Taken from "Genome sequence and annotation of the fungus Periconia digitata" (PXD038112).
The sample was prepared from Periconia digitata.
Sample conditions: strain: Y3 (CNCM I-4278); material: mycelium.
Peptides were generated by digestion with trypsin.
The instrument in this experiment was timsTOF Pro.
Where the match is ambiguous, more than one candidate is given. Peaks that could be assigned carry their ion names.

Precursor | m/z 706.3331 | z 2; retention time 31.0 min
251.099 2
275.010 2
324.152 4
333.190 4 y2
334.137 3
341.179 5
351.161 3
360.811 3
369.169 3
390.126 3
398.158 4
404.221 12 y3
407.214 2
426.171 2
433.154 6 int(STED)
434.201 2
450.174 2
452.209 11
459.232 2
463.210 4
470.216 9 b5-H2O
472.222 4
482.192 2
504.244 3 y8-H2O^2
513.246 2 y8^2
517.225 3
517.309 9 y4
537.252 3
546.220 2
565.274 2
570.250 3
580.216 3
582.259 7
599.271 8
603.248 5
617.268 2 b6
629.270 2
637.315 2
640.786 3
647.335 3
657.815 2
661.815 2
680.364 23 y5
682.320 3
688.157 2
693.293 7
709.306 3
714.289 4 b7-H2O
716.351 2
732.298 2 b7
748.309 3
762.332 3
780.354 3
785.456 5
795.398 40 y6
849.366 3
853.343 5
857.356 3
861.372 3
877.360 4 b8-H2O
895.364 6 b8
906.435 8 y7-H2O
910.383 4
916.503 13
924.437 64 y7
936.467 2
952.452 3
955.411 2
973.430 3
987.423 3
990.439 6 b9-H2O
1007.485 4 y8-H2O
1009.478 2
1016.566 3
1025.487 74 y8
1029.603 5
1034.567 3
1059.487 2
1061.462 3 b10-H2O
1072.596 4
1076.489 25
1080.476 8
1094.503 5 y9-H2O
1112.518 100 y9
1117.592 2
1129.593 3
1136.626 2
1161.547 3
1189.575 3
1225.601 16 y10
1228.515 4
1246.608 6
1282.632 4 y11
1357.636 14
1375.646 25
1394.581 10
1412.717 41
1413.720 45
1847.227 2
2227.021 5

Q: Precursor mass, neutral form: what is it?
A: Mass (neutral) 1410.652 Da, computed as (m/z − 1.00728) × 2.

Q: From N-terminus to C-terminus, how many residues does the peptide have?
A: It has 12 residues.

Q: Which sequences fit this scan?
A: EGLSTEDYIAWK (prob. 99%)

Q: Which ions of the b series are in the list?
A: b6, b7 and b8.